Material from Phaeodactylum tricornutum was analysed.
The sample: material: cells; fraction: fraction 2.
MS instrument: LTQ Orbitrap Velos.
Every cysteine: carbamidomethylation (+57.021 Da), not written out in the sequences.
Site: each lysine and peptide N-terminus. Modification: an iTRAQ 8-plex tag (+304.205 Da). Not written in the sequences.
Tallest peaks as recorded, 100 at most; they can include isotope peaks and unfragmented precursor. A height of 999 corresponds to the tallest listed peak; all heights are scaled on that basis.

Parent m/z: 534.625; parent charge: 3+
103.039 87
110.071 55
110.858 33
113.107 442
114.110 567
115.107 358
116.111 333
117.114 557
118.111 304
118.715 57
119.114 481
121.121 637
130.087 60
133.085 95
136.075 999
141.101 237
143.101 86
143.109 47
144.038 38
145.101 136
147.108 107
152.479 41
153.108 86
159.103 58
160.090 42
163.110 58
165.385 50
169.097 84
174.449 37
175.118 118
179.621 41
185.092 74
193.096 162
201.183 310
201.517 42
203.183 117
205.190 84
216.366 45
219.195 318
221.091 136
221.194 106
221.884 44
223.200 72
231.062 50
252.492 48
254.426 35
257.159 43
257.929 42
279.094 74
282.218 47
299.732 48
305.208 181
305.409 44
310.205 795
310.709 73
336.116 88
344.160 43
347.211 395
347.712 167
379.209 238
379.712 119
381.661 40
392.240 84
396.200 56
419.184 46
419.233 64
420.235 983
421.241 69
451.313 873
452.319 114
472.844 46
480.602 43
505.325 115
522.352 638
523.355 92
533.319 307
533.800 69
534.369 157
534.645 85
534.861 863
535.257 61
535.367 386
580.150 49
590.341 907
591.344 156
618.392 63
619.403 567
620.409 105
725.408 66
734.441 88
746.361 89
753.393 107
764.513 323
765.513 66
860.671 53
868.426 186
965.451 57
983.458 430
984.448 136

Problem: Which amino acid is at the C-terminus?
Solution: Lysine, written K.

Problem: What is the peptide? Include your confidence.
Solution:
#1 DIGYDDPAK	near certain, 99%

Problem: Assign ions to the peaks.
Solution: reporter at 113.107; reporter at 114.110; reporter at 115.107; reporter at 116.111; reporter at 117.114; reporter at 118.111; reporter at 119.114; reporter at 121.121; Y immonium at 136.075; int PA-CO at 141.101; int PA at 169.097; int GY-CO at 193.096; int GY at 221.091; int DD at 231.062; int YD at 279.094; cleaved tag at 305.208; y3++ at 310.205; y3++ 13C at 310.709; int GYD at 336.116; a1+ at 392.240; b1+ at 420.235; b1+ 13C at 421.241; y1+ at 451.313; y1+ 13C at 452.319; a2+ at 505.325; y2+ at 522.352; y2+ 13C at 523.355; b3+ at 590.341; b3+ 13C at 591.344; y3+ at 619.403; y3+ 13C at 620.409; a4+ at 725.408; b4+ at 753.393; b5+ at 868.426; b6-H2O+ at 965.451; b6+ at 983.458; b6+ 13C at 984.448

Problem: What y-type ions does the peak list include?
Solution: y1, y2 and y3.

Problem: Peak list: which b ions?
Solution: b1, b3, b4, b5 and b6.

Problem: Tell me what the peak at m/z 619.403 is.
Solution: m/z 619.403 represents y3+, namely the last 3 residues (PAK), charge 1+.